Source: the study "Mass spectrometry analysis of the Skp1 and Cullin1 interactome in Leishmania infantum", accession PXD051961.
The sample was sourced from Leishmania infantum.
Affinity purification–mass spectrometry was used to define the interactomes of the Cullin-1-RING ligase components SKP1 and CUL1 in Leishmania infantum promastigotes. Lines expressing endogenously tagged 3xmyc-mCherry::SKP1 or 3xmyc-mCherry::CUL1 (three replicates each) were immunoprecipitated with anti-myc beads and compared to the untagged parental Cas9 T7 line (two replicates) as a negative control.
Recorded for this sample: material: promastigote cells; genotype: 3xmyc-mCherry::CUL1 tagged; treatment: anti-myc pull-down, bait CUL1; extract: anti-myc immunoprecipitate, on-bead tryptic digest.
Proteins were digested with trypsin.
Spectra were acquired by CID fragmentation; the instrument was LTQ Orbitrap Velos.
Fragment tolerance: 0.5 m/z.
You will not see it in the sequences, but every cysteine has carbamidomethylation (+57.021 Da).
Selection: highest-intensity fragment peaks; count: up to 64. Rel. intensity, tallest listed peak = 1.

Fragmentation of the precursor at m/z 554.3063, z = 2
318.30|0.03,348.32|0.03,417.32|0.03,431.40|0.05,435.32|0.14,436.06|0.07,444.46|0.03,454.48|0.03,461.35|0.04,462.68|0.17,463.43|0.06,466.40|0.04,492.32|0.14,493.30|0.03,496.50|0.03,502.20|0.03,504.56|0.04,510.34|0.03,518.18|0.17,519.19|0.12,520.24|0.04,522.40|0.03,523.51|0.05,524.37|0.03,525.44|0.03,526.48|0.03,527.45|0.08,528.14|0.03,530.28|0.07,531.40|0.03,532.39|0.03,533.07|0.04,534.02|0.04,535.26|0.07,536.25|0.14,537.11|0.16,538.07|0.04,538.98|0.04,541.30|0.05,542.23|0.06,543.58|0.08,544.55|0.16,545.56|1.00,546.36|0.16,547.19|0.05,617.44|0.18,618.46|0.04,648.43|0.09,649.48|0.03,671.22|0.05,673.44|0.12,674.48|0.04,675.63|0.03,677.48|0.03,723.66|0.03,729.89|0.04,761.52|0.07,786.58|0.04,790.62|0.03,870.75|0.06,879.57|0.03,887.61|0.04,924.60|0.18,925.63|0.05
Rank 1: YGTLLEIGNK
Chance of being right: 0.98
Modifications: none
Elemental formula: C50H82N12O16
Mass error: +0.8 ppm
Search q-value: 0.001
Protein: Putative lysophospholipase (LINJ_24_1910, E9AH91)
Location: 54-63
Protein's organism: Leishmania infantum
Peaks accounted for: y3 = 318.30, b4-H2O = 417.32, y4 = 431.40, b4 = 435.32, b5-H2O = 530.28, b5-H2O+i = 531.40, prec-H2O^2 = 545.56, y6 = 673.44, y6+i = 674.48, b6 = 677.48, y7 = 786.58, y8 = 887.61